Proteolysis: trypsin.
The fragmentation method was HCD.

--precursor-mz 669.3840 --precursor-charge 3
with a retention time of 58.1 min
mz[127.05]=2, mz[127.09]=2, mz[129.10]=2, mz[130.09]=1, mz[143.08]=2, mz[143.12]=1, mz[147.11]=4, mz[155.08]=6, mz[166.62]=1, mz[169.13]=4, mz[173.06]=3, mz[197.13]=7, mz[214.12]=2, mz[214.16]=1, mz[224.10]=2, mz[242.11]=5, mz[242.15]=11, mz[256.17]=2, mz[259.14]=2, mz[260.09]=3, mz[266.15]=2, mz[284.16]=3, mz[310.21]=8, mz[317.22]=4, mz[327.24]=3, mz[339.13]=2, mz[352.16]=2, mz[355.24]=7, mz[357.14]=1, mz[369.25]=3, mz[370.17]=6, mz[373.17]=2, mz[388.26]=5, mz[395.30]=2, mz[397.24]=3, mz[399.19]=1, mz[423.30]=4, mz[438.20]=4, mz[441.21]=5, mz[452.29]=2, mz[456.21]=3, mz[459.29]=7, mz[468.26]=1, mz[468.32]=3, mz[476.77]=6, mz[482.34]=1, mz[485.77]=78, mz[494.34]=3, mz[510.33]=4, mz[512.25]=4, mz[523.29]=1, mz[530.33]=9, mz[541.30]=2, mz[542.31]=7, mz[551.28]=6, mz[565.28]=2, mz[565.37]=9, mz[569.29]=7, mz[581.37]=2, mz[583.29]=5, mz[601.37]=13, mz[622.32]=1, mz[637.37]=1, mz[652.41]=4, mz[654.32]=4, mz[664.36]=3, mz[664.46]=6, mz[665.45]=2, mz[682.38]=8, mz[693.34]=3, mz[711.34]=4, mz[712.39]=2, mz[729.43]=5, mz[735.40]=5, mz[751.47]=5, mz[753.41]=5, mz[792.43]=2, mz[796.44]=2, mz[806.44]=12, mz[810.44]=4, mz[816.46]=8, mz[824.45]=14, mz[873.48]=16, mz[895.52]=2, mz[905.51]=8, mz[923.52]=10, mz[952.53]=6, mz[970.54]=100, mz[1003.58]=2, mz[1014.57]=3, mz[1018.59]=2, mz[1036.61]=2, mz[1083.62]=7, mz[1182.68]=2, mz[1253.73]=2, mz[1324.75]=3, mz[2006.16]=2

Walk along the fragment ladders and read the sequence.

Charge 3+ and m/z 669.3840 put the neutral mass of the precursor at 2005.130 Da.

Take water plus a proton (19.018) as the start and read the y series from the C-terminus:
y1 147.11: +128.09 = K
y3 317.22: +170.11 = perhaps A + V, or G + L/I (order unknown)
y4 388.26: +71.04 = A
y5 459.29: +71.03 = A
y6 530.33: +71.04 = A
y7 601.37: +71.04 = A
y8 729.43: +128.06 = Q
y9 816.46: +87.03 = S
y10 873.48: +57.02 = G
y11 970.54: +97.06 = P
y12 1083.62: +113.08 = L/I
y13 1182.68: +99.06 = V
y14 1253.73: +71.05 = A
y15 1324.75: +71.02 = A
Step from the final y ion to the whole peptide (MH+): 681.39 = unidentified residues

Here is the b series, read from the N-terminus and starting from a proton (1.007):
b2 173.06: +172.05 = perhaps D + G (order unknown)
b3 260.09: +87.03 = S
b4 357.14: +97.05 = P
b5 456.21: +99.07 = V
b6 569.29: +113.08 = L/I
b7 682.38: +113.09 = L/I
b8 753.41: +71.03 = A
b9 824.45: +71.04 = A
b10 923.52: +99.07 = V
b11 1036.61: +113.09 = L/I

Result: <gap 172.05>SPVLLAAVLPGSQAAAA<gap 170.11>K, incomplete where a mass is shown. Read L as L or I.

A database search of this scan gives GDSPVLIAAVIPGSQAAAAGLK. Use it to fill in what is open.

172.05: GD, 172.048 by calculation
170.11: GL, 170.106 by calculation
The whole peptide comes to 2005.121 Da, against 2005.130 measured.

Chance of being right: 0.99
Fragment annotation: 127.09 int PG-CO | 129.10 y(1)-H2O | 130.09 y(1)-NH3 | 143.08 int AA | 147.11 y(1) | 155.08 int PG | 169.13 int PV-CO | 173.06 b(2) | 197.13 int PV | 214.12 int AAA | 224.10 int PGS-H2O | 242.11 int PGS | 242.15 int AAV | 256.17 int IAA | 260.09 b(3) | 266.15 int SPV-H2O | 284.16 int SPV | 310.21 int PVL | 317.22 y(3) | 339.13 b(4)-H2O | 355.24 int IAAV | 357.14 b(4) | 369.25 int LIAA | 370.17 int PGSQ | 388.26 y(4) | 397.24 int SPVL | 399.19 int DSPV | 423.30 int PVLI | 438.20 b(5)-H2O | 441.21 int PGSQA | 456.21 b(5) | 459.29 y(5) | 476.77 y(11)-H2O^2 | 485.77 y(11)^2 | 494.34 int PVLIA | 512.25 int PGSQAA | 530.33 y(6) | 541.30 a(6) | 542.31 y(12)^2 | 551.28 b(6)-H2O | 565.37 int PVLIAA | 569.29 b(6) | 601.37 y(7) | 682.38 b(7) | 729.43 y(8) | 735.40 b(8)-H2O | 753.41 b(8) | 806.44 b(9)-H2O | 816.46 y(9) | 824.45 b(9) | 873.48 y(10) | 895.52 a(10) | 905.51 b(10)-H2O | 923.52 b(10) | 952.53 y(11)-H2O | 970.54 y(11) | 1003.58 precursor^2 | 1018.59 b(11)-H2O | 1036.61 b(11) | 1083.62 y(12) | 1182.68 y(13) | 1253.73 y(14) | 1324.75 y(15)